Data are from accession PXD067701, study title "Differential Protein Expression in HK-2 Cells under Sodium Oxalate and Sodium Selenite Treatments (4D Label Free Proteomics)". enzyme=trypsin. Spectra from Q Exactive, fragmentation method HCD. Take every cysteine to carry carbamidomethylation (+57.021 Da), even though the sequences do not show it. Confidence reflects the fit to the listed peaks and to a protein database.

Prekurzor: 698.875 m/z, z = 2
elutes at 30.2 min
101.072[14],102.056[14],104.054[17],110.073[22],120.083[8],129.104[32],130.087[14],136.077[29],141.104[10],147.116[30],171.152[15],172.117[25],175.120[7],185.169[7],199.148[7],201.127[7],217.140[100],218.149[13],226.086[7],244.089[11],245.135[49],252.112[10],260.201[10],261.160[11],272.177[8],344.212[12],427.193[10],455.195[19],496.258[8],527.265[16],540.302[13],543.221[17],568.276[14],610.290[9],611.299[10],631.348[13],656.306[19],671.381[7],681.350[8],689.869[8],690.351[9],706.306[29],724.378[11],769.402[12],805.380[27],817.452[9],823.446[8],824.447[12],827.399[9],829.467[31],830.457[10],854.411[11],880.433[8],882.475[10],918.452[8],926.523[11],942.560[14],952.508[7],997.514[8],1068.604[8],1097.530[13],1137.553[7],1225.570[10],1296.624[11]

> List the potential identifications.
TTDHISAAGPWLK, probability 99%

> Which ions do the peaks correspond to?
129.104: y1-H2O, 829.467: y8, 147.116: y1, 110.073: imm(H), 455.195: b4, 130.087: y1-NH3, 568.276: b5, 942.560: y9, 540.302: y10^2+, 854.411: b9, 260.201: y2, 690.351: p-NH3^2+, 689.869: p-H2O^2+, 671.381: y6, 1137.553: b11

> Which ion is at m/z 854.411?
m/z: 854.411 | Ion: b9 | Description: the first 9 residues (TTDHISAAG), charge 1+

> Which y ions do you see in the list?
y1, y2, y6, y8, y9 and y10.

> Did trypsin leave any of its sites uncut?
No missed cleavages.

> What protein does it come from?
Aconitate hydratase, mitochondrial (ACO2, Q99798), residues 593 to 605.